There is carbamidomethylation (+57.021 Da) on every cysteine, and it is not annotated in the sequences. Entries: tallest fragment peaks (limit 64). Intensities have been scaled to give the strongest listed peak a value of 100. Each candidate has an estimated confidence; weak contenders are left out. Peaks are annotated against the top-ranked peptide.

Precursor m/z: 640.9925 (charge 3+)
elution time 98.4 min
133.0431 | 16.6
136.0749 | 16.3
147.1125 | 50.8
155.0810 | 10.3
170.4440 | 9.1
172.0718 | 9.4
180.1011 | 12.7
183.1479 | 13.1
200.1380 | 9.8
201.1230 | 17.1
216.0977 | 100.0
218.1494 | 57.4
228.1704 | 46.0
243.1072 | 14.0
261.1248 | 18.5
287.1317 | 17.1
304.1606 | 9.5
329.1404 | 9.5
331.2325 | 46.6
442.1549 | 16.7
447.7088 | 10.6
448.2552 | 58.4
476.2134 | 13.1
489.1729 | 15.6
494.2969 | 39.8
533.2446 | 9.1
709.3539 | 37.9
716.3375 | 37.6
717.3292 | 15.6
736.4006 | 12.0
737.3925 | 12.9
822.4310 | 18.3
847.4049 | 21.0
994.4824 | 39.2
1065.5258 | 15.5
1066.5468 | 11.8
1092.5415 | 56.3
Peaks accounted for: 133.0431 = imm C(cam); 136.0749 = imm Y; 147.1125 = y1+; 155.0810 = int(PG); 172.0718 = int(GN); 200.1380 = y2-H2O+; 201.1230 = y2-NH3+; 218.1494 = y2+; 228.1704 = b2+; 243.1072 = int(NQ); 331.2325 = y3+; 489.1729 = int(PGSSC); 494.2969 = y4+; 716.3375 = b7+; 736.4006 = y6+; 847.4049 = y16++; 1092.5415 = y10+
Proposed peptide: KVPGSSCIGGNQNQYLAK [highly likely]
Modified residues: only the fixed ones
Theoretical neutral mass: 1919.9523 Da
Explained intensity: 51%
Backbone bonds with an ion: 8 of 17
Precursor neutral mass: 1919.956 Da
Residues whose order the peaks leave open: K1-V2, P3-C7, G9-Q12, N13-Q14

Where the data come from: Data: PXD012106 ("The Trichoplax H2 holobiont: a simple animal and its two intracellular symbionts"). The sample is from Trichoplax sp. H2. The sample: material: whole animals. Digestion: trypsin. Instrument and fragmentation method: Q Exactive, HCD.